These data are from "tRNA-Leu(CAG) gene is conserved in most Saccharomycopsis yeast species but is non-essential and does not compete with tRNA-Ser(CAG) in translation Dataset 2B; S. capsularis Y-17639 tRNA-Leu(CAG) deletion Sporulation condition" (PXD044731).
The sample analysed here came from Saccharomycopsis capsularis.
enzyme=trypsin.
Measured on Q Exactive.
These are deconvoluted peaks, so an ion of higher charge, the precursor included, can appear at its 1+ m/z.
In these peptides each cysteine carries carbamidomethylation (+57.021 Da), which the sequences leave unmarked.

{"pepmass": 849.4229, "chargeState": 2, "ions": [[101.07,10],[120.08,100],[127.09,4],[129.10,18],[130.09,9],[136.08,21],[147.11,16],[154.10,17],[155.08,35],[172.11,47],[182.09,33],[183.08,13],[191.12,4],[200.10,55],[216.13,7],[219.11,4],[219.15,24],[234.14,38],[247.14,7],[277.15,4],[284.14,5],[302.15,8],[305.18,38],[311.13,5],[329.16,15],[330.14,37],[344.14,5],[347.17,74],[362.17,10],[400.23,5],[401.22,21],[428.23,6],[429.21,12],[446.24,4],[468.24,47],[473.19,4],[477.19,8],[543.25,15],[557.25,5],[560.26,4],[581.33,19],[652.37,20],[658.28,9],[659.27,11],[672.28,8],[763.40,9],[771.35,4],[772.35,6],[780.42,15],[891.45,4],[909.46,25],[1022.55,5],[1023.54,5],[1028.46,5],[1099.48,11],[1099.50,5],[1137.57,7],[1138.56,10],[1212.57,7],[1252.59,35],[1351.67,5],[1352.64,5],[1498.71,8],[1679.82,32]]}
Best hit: QAFVDDLEQALYASK
Confidence: almost certain
PTMs: none; Molecular formula: C76H116N18O26; Precursor error: +0.3 ppm; Explained intensity: 81%; Bonds covered: 13 of 14; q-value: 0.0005; Protein: 6-phosphogluconate dehydrogenase, decarboxylating (DASC09_037920, A0AAV5QPG0); Location: 319-333; Observed mass: 1696.831 Da; Order not fixed by the main ion series: Q1-A2
Ion assignments:
a1 101.07
imm(F) 120.08
y1-H2O 129.10
y1-NH3 130.09
imm(Y) 136.08
y1 147.11
a2 172.11
b2-H2O 182.09
b2-NH3 183.08
internal AF-CO 191.12
b2 200.10
y2-H2O 216.13
internal AF 219.11
internal FV-CO 219.15
y2 234.14
internal FV 247.14
internal LY 277.15
y3 305.18
b3-H2O 329.16
b3-NH3 330.14
internal DDL 344.14
b3 347.17
internal FVD 362.17
b4-H2O 428.23
b4-NH3 429.21
b4 446.24
y4 468.24
internal DDLE 473.19
internal FVDD 477.19
b5-H2O 543.25
y5 581.33
y6 652.37
b6-H2O 658.28
b6-NH3 659.27
y7-NH3 763.40
b7-NH3 772.35
y7 780.42
y8-H2O 891.45
y8 909.46
y9 1022.55
b9-H2O 1028.46
b10-H2O 1099.50
y10 1137.57
y11 1252.59
y12 1351.67